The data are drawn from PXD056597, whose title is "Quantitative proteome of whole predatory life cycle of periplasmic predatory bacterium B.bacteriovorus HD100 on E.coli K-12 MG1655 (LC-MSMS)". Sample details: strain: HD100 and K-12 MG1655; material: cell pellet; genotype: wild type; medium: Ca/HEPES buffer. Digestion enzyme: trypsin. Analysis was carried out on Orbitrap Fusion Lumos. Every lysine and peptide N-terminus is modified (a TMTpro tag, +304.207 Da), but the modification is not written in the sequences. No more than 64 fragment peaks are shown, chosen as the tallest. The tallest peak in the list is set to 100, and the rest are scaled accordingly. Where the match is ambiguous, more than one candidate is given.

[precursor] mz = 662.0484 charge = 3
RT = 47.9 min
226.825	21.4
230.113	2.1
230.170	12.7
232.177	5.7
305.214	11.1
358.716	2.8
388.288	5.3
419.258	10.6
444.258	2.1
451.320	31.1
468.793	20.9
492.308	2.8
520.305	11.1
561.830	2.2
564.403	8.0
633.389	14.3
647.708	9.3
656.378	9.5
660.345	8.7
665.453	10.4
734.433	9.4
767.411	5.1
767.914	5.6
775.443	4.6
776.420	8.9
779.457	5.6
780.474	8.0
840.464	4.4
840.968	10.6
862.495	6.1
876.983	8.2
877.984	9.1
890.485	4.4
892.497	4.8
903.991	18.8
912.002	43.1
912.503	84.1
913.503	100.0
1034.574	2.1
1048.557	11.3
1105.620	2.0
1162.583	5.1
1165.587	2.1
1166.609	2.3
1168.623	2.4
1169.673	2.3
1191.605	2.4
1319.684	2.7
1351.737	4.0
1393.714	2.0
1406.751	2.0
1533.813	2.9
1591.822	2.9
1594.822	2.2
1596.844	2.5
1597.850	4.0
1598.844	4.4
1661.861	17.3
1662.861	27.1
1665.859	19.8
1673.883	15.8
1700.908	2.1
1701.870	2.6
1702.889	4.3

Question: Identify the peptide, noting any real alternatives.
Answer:
  NTLTQADRDTIK (prob. 99%)

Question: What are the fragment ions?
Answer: intact tag 305.21; b1 419.26; y1 451.32; y5(2+) 468.79; a2 492.31; b2 520.31; y7(2+) 561.83; y2 564.40; b3 633.39; prec-NH3(3+) 656.38; b9(2+) 660.35; y3 665.45; b4 734.43; b11(2+) 767.41; b11(2+) iso1 767.91; y4 780.47; b5 862.50; y6-NH3 1034.57; b7 1048.56; y7-NH3 1105.62; b9 1319.68; y9 1351.74; b11 1533.81